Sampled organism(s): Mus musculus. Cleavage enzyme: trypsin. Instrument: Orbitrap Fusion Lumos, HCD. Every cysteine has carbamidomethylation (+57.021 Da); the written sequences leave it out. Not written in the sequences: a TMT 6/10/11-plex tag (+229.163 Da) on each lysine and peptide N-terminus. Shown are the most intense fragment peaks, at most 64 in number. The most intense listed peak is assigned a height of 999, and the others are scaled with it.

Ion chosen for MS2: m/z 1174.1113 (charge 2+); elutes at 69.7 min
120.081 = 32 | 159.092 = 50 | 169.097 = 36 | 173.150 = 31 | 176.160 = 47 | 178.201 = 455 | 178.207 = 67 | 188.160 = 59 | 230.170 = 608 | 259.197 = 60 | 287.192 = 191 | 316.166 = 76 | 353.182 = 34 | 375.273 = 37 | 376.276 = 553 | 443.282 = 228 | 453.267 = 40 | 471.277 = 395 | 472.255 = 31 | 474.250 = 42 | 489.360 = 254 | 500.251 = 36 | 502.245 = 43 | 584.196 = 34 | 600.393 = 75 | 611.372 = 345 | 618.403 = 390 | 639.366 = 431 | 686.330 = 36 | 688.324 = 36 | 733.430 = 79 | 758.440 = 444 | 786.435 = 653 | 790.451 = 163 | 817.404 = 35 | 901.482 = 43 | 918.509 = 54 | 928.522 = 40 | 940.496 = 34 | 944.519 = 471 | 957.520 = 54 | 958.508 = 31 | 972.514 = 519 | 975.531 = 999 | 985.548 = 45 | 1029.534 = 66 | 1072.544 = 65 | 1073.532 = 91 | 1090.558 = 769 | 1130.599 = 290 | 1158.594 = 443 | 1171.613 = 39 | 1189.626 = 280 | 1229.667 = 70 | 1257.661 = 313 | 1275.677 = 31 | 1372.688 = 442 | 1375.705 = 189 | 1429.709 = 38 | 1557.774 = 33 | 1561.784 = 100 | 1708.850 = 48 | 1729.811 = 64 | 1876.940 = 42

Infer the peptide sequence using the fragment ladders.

Neutral mass 2346.208 Da (precursor m/z 1174.1113, 2+).

y ladder, starting at 19.018 for water plus a proton, read from the C-terminus:
y1 376.276: +357.258 = K(+229.16)
y2 489.360: +113.084 = L/I
y3 618.403: +129.043 = E
y4 733.430: +115.027 = D
y5 790.451: +57.021 = G
y6 918.509: +128.058 = Q
y7 975.531: +57.022 = G
y8 1090.558: +115.027 = a mass that would fit D
y9 1189.626: +99.068 = V
y10 1375.705: +186.079 = W
y11 1561.784: +186.079 = W
y12 1708.850: +147.066 = F
y14 1876.940: +168.090 = a gap that fits A + P (order open)
How far from the last y ion to MH+? 470.28 = residues left unassigned

b ladder as read from the N-terminus, with a proton (1.007) as the base:
b1 287.192: +286.185 = G with the terminal +229.16
b3 471.277: +184.085 = a gap that fits P + S (order open)
b5 639.366: +168.089 = a gap that fits A + P (order open)
b6 786.435: +147.069 = F
b7 972.514: +186.079 = W
b8 1158.594: +186.080 = W
b9 1257.661: +99.067 = V
b10 1372.688: +115.027 = a mass that would fit D
b11 1429.709: +57.021 = G
b12 1557.774: +128.065 = Q
b14 1729.811: +172.037 = a gap that fits D + G (order open)
The last b ion falls 599.39 short of MH+ minus water, which corresponds to residues left unassigned

These steps get as far as G[184.085 Da][168.089 Da]FWWV[115.027 Da]GQGDELK, leaving the gaps open. I and L are not distinguished.

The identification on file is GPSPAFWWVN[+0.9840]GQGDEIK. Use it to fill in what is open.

Gap 184.085 -> PS (184.085)
Gap 168.089 -> PA (168.090)
Gap 115.027 -> N[+0.9840] (115.027)
Calculated mass 2346.205 Da; observed 2346.208 Da.

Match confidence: very high
Explained peaks: imm(F) (120.081), imm(W) (159.092), internal-PA (169.097), whole tag (230.170), a1 (259.197), b1 (287.192), internal-PAF (316.166), internal-PSPA (353.182), y1 (376.276), a3 (443.282), b3-H2O (453.267), b3 (471.277), y2 (489.360), internal-PSPAF (500.251), internal-PAFW (502.245), y3-H2O (600.393), a5 (611.372), y3 (618.403), b5 (639.366), internal-PSPAFW (686.330), internal-PAFWW (688.324), y4 (733.430), a6 (758.440), b6 (786.435), y5 (790.451), y6-NH3 (901.482), y6 (918.509), a7 (944.519), y7-H2O (957.520), y7-NH3 (958.508), b7 (972.514), y7 (975.531), y8-H2O (1072.544), y8-NH3 (1073.532), y8 (1090.558), a8 (1130.599), b8 (1158.594), y9-H2O (1171.613), y9 (1189.626), a9 (1229.667), b9 (1257.661), b10 (1372.688), y10 (1375.705), b11 (1429.709), b12 (1557.774), y11 (1561.784), y12 (1708.850), b14 (1729.811), y14 (1876.940)